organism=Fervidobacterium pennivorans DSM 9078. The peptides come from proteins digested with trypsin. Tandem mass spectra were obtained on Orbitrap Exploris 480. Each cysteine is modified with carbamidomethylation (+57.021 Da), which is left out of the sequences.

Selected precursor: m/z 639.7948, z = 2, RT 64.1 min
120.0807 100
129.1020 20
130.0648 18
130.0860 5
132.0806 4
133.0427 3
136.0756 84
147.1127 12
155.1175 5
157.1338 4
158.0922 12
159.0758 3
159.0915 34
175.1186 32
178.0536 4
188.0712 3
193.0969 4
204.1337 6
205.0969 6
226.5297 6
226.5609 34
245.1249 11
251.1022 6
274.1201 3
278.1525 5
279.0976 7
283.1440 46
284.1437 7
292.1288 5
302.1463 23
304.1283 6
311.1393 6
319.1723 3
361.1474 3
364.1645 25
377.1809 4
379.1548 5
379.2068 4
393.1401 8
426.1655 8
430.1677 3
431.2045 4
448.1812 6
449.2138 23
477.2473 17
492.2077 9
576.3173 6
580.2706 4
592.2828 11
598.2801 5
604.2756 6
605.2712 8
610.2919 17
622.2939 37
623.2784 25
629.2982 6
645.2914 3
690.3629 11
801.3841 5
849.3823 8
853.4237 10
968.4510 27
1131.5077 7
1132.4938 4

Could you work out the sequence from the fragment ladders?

The uncharged mass of the precursor at m/z 639.7948 (2+) is 1277.575 Da.

y ladder (C-terminus first), start = water + proton (19.018):
y1 147.1127: +128.0949 = K
y2 204.1337: +57.0210 = G
y3 364.1645: +160.0308 = C(+57.02)
y4 477.2473: +113.0828 = L/I
y5 576.3173: +99.0700 = V
y6 690.3629: +114.0456 = N
y7 853.4237: +163.0608 = Y
y8 968.4510: +115.0273 = D
y9 1131.5077: +163.0567 = Y
Subtract the last y ion from the whole peptide (MH+): 147.07 = F

The b ladder begins at 1.007 (a proton) and is read from the N-terminus:
b2 311.1393: +310.1320 = perhaps F + Y (order unknown)
b3 426.1655: +115.0262 = D

Answer: the peptide is FYDYNVLCGK, with calculated mass 1277.575 Da. These steps cannot tell L from I.

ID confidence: 0.99
Interpreted peaks: imm F at 120.08, y1-H2O at 129.10, y1-NH3 at 130.09, imm C(cam) at 133.04, imm Y at 136.08, y1 at 147.11, y2 at 204.13, internal YD-CO at 251.10, internal LC at 274.12, internal YD at 279.10, a2 at 283.14, b2 at 311.14, y3 at 364.16, internal YNV at 377.18, internal DYN at 393.14, b3 at 426.17, y4 at 477.25, internal DYNV at 492.21, y5 at 576.32, y6 at 690.36, y7 at 853.42, y8 at 968.45, y9 at 1131.51